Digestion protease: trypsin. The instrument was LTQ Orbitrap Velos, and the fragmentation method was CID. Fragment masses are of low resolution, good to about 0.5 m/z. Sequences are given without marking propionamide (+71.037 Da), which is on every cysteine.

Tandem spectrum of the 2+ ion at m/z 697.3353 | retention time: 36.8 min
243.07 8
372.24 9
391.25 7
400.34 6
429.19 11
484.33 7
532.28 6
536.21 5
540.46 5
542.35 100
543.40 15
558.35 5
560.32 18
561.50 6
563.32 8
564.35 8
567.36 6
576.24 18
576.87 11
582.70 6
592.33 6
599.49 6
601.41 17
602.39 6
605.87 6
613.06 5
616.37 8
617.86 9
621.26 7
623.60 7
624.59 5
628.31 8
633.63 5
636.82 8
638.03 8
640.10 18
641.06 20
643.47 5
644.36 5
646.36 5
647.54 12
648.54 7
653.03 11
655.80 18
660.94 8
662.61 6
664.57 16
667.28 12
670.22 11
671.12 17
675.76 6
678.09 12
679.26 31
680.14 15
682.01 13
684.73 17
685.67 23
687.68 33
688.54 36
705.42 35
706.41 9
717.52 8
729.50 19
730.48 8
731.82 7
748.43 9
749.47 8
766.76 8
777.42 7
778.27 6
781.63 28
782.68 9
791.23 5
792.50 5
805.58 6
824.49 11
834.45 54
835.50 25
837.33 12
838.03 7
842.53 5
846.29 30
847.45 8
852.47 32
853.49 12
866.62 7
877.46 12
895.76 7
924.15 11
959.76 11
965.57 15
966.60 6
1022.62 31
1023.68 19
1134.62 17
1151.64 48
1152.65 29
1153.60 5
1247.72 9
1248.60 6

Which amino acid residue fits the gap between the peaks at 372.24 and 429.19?
They sit 56.95 apart, and that matches glycine (G) (residue mass 57.02).

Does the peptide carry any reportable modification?
No, nothing to report.

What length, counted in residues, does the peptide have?
12 residues long.

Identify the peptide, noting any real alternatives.
IEEGMEYPGQIK
Posterior probability: 99%

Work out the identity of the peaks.
y5 or b5-H2O at 542.35; y7 at 834.45; y10 at 1151.64; parent-H2O++ at 688.54; y6 at 705.42; b7 at 852.47; y9 at 1022.62; y10 isotope at 1152.65; y7 isotope at 835.50; y11++ at 641.06; y9 isotope at 1023.68; b5 at 560.32; b10 or y10-NH3 at 1134.62; y8 at 965.57; b7 isotope at 853.49; b4 at 429.19; y6 isotope at 706.41; b3 at 372.24; b11 at 1247.72; b5 isotope at 561.50; a5 at 532.28; y8 isotope at 966.60; b11 isotope at 1248.60